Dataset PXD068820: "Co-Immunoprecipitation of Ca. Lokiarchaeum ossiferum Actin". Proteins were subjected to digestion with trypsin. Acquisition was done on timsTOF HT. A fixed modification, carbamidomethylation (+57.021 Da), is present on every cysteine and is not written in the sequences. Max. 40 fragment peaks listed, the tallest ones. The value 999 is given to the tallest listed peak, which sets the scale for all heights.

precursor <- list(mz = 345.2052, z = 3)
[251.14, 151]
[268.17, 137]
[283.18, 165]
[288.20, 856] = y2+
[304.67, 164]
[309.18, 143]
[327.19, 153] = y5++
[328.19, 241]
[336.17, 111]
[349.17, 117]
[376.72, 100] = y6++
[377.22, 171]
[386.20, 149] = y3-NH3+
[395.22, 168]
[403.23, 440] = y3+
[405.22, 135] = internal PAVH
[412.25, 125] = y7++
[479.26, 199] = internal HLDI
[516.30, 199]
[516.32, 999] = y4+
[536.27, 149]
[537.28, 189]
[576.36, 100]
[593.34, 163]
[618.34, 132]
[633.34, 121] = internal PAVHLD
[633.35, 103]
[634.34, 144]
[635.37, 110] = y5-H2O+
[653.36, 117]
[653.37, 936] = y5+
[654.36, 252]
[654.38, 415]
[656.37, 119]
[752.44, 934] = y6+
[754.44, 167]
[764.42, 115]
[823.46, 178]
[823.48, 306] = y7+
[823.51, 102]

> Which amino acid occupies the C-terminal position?
Residue: arginine (R).

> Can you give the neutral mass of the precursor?
Neutral mass = 3 × (m/z − 1.00728) = 1032.594 Da.

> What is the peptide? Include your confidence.
IPAVHLDIR
Reliability: highly likely, 90%

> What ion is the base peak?
Identity of m/z 516.32: y4+ - the last 4 residues (LDIR), charge 1+.